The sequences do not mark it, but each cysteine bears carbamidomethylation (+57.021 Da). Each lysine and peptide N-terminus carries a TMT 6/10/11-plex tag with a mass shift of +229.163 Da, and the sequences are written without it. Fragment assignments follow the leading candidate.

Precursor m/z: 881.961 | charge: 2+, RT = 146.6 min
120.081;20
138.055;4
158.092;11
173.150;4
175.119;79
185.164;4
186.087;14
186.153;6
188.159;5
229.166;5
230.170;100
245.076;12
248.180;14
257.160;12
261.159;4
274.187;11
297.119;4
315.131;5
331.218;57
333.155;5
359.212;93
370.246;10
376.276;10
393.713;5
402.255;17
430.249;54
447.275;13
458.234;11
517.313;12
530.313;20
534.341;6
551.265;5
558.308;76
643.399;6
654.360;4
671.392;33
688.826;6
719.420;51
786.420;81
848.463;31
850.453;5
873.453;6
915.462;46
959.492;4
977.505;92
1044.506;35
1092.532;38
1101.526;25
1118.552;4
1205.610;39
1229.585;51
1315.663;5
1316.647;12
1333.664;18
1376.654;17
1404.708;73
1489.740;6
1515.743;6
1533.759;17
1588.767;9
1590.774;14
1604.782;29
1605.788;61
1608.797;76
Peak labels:
m/z 175.119: y1
m/z 274.187: y2
m/z 534.341: y4
m/z 719.420: y6
m/z 848.463: y7
m/z 977.505: y8
m/z 1092.532: y9
m/z 1205.610: y10
m/z 1333.664: y11
m/z 1404.708: y12
m/z 359.212: b1
m/z 430.249: b2
m/z 558.308: b3
m/z 671.392: b4
m/z 786.420: b5
m/z 915.462: b6
m/z 1044.506: b7
m/z 1101.526: b8
m/z 1229.585: b9
m/z 1376.654: b10
m/z 1489.740: b11
m/z 158.092: y1-NH3
m/z 257.160: y2-NH3
m/z 370.246: y3-NH3
m/z 517.313: y4-NH3
m/z 959.492: y8-H2O
m/z 1315.663: y11-H2O
m/z 1316.647: y11-NH3
m/z 654.360: b4-NH3
m/z 331.218: a1
m/z 402.255: a2
m/z 530.313: a3
m/z 643.399: a4
m/z 873.453: p-NH3 2+
m/z 186.087: internal GQ
m/z 245.076: internal DE
m/z 261.159: internal FL
m/z 297.119: internal EGQ-H2O
m/z 315.131: internal EGQ
m/z 333.155: internal GQF
m/z 120.081: imm F
m/z 230.170: cleaved tag
Possible sequences:
- EAQLDEEGQFLVR (confidence 0.99)
PTMs: only the fixed ones | Chemical formula: C74[13C]4H124N19[15N]O26 | Theoretical neutral mass: 1761.9100 Da | Explained intensity: 81% | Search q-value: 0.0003 | Protein's organism: Homo sapiens | Measured neutral mass: 1761.907 Da

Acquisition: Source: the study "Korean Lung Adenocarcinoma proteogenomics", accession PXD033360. The sample was sourced from Homo sapiens. Sample details: material: lung tissue; clinical group: never-smoker lung adenocarcinoma without EGFR or ALK alteration; extract: tryptic peptides, high-pH reversed-phase fraction, global proteome; fraction: 11. Proteolysis was carried out with trypsin. Recorded with HCD fragmentation (instrument: Q Exactive).